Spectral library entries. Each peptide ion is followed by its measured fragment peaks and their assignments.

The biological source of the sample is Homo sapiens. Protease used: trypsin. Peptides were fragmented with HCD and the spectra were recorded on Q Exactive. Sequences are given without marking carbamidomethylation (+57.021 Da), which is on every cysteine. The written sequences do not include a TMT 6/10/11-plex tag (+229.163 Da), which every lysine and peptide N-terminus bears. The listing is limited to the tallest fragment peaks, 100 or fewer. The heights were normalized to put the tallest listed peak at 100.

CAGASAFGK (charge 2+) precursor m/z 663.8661
120.081   3 imm(F) / 133.816   1 /
134.451   2 / 136.075   3 /
141.632   2 / 143.119   2 /
156.670   2 / 158.092   2 /
159.935   2 / 162.730   2 /
168.247   2 / 173.150   3 /
175.118   4 / 175.157   2 /
176.159   5 / 185.056   3 /
186.153   6 / 187.108   2 /
188.159   3 / 195.076   2 /
199.072   2 / 199.108   6 /
212.103   3 / 224.163   2 /
227.103   13 / 228.135   2 /
229.166   4 / 230.170   100 cleaved tag /
239.324   2 / 248.181   27 /
254.113   2 / 263.671   3 /
264.173   68 / 284.087   3 /
284.124   4 / 300.674   3 /
313.245   3 / 320.715   32 /
326.325   3 / 331.218   4 /
334.713   5 / 339.130   3 /
359.213   18 / 362.206   6 a1 /
376.275   49 y1 / 390.201   19 b1 /
391.733   5 / 399.150   22 /
403.456   3 / 428.232   3 /
433.240   3 a2 / 433.296   14 y2 /
447.312   17 / 459.276   11 /
503.607   2 / 513.195   4 /
518.261   10 b3 / 519.780   3 /
527.338   16 / 534.344   23 /
572.360   13 / 580.365   4 y3 /
589.295   11 b4 / 623.576   3 /
631.361   5 / 635.111   3 /
640.424   27 / 648.387   30 /
651.403   5 y4 / 668.415   22 /
676.328   6 b5 / 719.366   4 a6 /
747.364   6 b6 / 750.373   3 /
754.466   6 / 761.713   3 /
782.461   40 / 866.493   10 y7 /
894.435   4 b7 / 901.498   4 /
919.507   13 / 937.533   11 y8 /
1168.599   20 / 1172.604   26
Confidence in the match: 0.99

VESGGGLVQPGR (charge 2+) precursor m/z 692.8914
120.081   1 / 133.550   1 /
142.587   1 / 146.244   1 /
150.884   1 / 155.081   7 /
158.092   9 y1-NH3 / 162.704   1 /
172.108   9 / 173.150   2 /
175.119   21 y1 / 175.156   2 /
176.159   3 / 182.375   1 /
186.153   3 / 188.160   8 /
188.684   1 / 191.713   1 /
208.108   2 / 215.114   3 y2-NH3 /
230.170   100 cleaved tag / 248.181   10 /
268.129   3 / 269.161   8 /
274.188   2 / 285.213   8 /
287.192   3 / 301.244   25 a1 /
312.167   32 y3-NH3 / 313.208   10 /
326.187   2 / 329.193   25 y3 /
329.238   26 b1 / 376.276   9 /
377.205   2 / 406.264   20 /
422.214   7 / 430.285   3 a2 /
433.297   7 / 439.239   2 y4-H2O /
457.251   7 y4 / 458.281   14 b2 /
460.277   2 / 471.255   2 /
483.220   8 / 520.315   2 /
545.314   3 b3 / 546.325   2 /
547.341   11 / 554.315   13 /
556.322   3 y5 / 574.322   8 /
592.739   2 / 600.300   2 /
602.334   3 b4 / 612.305   3 /
625.349   4 / 625.855   4 /
645.361   2 / 646.357   2 /
652.356   8 / 659.358   6 b5 /
660.374   12 / 660.869   90 /
672.390   3 / 676.381   3 /
683.883   2 prec-H2O++ / 716.378   38 b6 /
747.422   8 / 772.359   9 /
774.400   7 / 783.447   3 y8 /
791.427   3 / 798.398   4 /
801.465   9 a7 / 829.462   41 b7 /
840.471   8 y9 / 855.422   3 /
861.460   3 / 888.441   3 /
900.540   3 a8 / 913.662   2 /
927.503   20 y10 / 928.529   25 b8 /
945.553   3 / 1008.531   8 /
1038.543   8 y11-H2O / 1056.556   27 y11 /
1091.564   4 / 1126.354   3 /
1146.576   8 / 1155.610   14 /
1162.601   4 / 1163.604   22 /
1166.615   11 / 1209.627   8 /
1210.648   3 / 1226.648   53 /
1229.665   23 / 1230.656   29
Confidence in the match: 0.99

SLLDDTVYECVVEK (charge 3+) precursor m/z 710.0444
120.081   24 / 133.043   14 imm(C(cam)) /
136.076   83 imm(Y) / 158.093   2 /
159.092   4 / 169.097   2 /
171.149   3 / 173.150   3 /
175.119   11 / 176.160   3 /
181.061   2 / 188.160   5 /
199.072   6 / 201.124   7 int TV /
215.085   5 / 226.119   2 /
229.118   6 int LD / 229.154   7 /
230.170   74 cleaved tag / 232.112   19 int CV-CO /
235.144   3 / 241.082   2 /
248.181   34 / 260.107   9 int CV /
265.118   14 int YE-CO / 272.070   5 int EC-H2O /
276.087   2 / 290.081   6 int EC /
293.114   17 int YE / 300.157   5 /
310.140   2 / 314.099   6 /
317.203   10 b1 / 343.255   5 /
345.107   5 / 362.135   21 /
371.140   2 / 375.272   6 /
376.276   96 y1 / 402.292   6 a2 /
414.737   4 / 428.735   14 /
430.286   22 b2 / 437.248   2 /
437.740   6 / 442.324   2 /
453.143   5 int YEC / 458.282   3 /
462.250   8 / 464.270   5 /
473.330   5 / 475.343   5 /
478.269   8 / 487.308   10 y2-H2O /
489.360   7 / 504.315   3 /
505.319   96 y2 / 515.376   3 a3 /
539.341   6 / 543.371   24 b3 /
557.323   2 / 560.397   2 /
571.368   5 / 603.382   4 /
604.387   100 y3 / 628.362   2 /
645.326   5 / 646.909   2 /
658.398   32 b4 / 659.323   7 /
663.906   4 / 701.442   5 /
703.457   25 y4 / 725.404   7 /
745.939   2 / 757.386   3 /
757.884   3 / 773.425   70 b5 /
774.364   4 / 799.456   6 /
830.442   15 / 846.478   10 a6 /
855.460   2 / 856.462   48 b6-H2O /
863.487   20 y5 / 873.472   3 /
874.472   78 b6 / 887.449   6 /
898.521   2 / 927.531   2 /
929.518   9 / 945.546   14 a7 /
955.532   15 b7-H2O / 972.543   2 /
973.541   78 b7 / 992.534   9 y6 /
1136.605   11 b8 / 1155.594   5 y7 /
1265.645   11 b9 / 1334.661   9
Confidence in the match: 0.99

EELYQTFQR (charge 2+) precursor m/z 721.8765
120.081   40 imm(F) / 120.938   2 /
121.245   3 / 136.076   27 imm(Y) /
143.081   6 / 153.103   3 /
158.092   5 y1-NH3 / 159.133   3 /
160.311   3 / 163.931   3 /
173.150   6 / 175.119   48 y1 /
181.097   8 / 188.160   5 /
193.074   3 / 197.129   6 /
199.107   3 / 199.243   3 /
212.103   5 / 213.087   8 /
219.181   4 / 225.123   6 /
226.296   3 / 229.167   4 /
230.170   100 cleaved tag / 236.663   4 /
244.093   4 / 248.180   29 /
249.124   4 / 261.159   3 /
268.140   18 / 283.103   4 /
283.923   5 / 284.124   5 /
286.151   18 y2-NH3 / 292.129   7 /
300.155   7 / 301.898   3 /
303.177   8 y2 / 331.217   25 a1 /
342.158   5 / 356.108   9 /
358.229   8 / 359.213   35 b1 /
369.212   53 / 376.276   25 /
378.152   42 / 402.528   4 /
407.695   5 / 416.192   7 /
420.696   8 / 433.221   5 y3-NH3 /
433.298   35 / 434.692   8 /
443.373   4 / 460.260   6 a2 /
474.256   5 / 488.255   72 b2 /
526.246   5 / 534.261   5 /
542.194   6 / 546.380   17 /
551.293   7 y4 / 557.805   4 /
573.344   9 a3 / 601.339   63 b3 /
611.630   5 / 640.278   7 /
679.352   7 y5 / 718.354   19 /
755.293   19 / 761.473   7 /
764.405   47 b4 / 770.258   5 /
832.399   6 / 840.380   7 /
842.413   20 y6 / 868.381   10 /
892.461   36 b5 / 949.488   7 /
955.499   19 y7 / 975.497   18 b6-H2O /
981.460   6 / 993.509   23 b6 /
1072.336   6 / 1084.540   28 y8 /
1107.460   46 / 1183.550   6 /
1195.586   6 / 1213.578   8 /
1245.306   6 / 1268.616   7 /
1270.608   9 / 1284.613   14 /
1285.620   38 / 1286.620   45 /
1287.626   53 / 1426.655   6
Confidence in the match: 0.99

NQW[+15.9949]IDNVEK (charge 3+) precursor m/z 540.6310
120.081   11 / 136.076   11 /
156.077   7 / 158.060   9 /
158.092   2 / 159.092   3 imm(W) /
167.056   2 / 173.128   2 /
175.087   68 / 175.119   11 /
175.156   2 / 176.160   3 /
183.113   2 / 186.124   2 /
186.153   2 / 188.160   2 /
197.129   2 / 201.124   3 /
229.166   2 / 230.077   2 int DN /
230.159   2 / 230.170   73 cleaved tag /
248.181   25 / 266.113   2 /
272.172   2 / 284.124   3 /
290.686   7 / 293.185   2 /
299.060   2 / 301.059   4 /
303.055   2 / 315.165   2 /
316.217   3 a1 / 329.238   2 /
331.218   2 / 333.693   6 /
338.178   2 / 344.213   25 b1 /
347.691   2 / 348.222   2 /
360.198   6 / 361.239   6 /
365.238   4 / 365.948   2 /
376.276   54 y1 / 386.261   2 /
393.754   2 / 398.213   2 /
412.274   2 / 430.287   2 /
433.296   2 / 434.260   2 /
444.277   14 a2 / 447.315   2 /
457.296   4 / 459.196   2 /
463.307   3 / 463.447   2 /
471.268   4 / 472.271   100 b2 /
473.332   2 / 475.343   3 /
487.309   14 y2-H2O / 489.360   2 /
505.319   60 y2 / 506.804   2 /
547.313   2 / 548.324   3 /
561.357   2 / 564.357   3 /
602.298   2 / 602.372   7 /
604.388   14 y3 / 630.353   2 /
644.878   2 / 646.355   5 a3 /
654.563   2 / 657.317   3 b3-NH3 /
670.385   2 / 674.346   43 b3 /
682.806   2 / 706.383   3 /
718.427   4 y4 / 732.471   2 /
733.469   2 / 733.977   6 /
744.436   2 / 759.432   2 a4 /
771.418   2 / 787.430   3 b4 /
812.492   3 / 816.430   7 y5-NH3 /
833.455   3 y5 / 902.456   19 b5 /
925.571   2 / 985.299   2 /
1006.675   2 / 1016.500   7 b6 /
1294.810   2 / 1422.202   2
Confidence in the match: 0.90